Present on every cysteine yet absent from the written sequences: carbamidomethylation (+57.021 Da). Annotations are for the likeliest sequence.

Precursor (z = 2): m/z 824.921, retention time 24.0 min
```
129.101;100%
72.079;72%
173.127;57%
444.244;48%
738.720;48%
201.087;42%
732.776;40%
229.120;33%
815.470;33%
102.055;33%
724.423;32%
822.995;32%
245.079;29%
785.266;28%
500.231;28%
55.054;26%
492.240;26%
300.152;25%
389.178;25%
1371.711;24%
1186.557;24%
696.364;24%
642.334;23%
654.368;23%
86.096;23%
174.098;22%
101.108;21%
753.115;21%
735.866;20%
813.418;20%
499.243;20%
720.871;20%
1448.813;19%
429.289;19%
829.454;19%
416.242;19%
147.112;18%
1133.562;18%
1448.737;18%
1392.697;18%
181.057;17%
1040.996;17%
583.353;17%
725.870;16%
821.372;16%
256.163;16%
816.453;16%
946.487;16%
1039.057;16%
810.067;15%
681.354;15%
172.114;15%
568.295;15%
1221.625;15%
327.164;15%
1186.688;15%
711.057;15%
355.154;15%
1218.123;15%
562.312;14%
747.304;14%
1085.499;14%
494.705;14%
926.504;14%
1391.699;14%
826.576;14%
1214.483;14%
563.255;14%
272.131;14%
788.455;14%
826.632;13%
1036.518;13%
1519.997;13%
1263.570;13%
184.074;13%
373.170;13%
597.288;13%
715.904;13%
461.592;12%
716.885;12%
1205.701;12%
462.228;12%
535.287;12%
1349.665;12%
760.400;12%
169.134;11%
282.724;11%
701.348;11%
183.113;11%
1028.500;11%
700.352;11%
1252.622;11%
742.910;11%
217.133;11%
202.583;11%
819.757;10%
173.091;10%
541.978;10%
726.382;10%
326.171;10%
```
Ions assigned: 72.079: immonium V, 86.096: immonium L/I, 101.108: immonium K, 102.055: immonium E, 129.101: y1-H2O, 147.112: y1, 173.091: a2, 201.087: b2, 300.152: b3, 389.178: y3-H2O, 500.231: b5, 535.287: y4, 1036.518: y8, 1349.665: y11, 1448.737: y12
Potential peptides:
* AEVEAIMEQLKEMK	highly likely
Mods: none | Molecular formula: C70H121N17O24S2 | Theoretical neutral mass: 1647.8212 Da | Cleavages seen: 6 of 13 | Organism: Equus caballus | Observed mass: 1647.827 Da | Order taken from the database: A1-E2, E4-A5, M7-L10, K11-M13

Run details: The sample originates from Equus caballus. The peptides result from digestion with trypsin. The experiment used CID for fragmentation.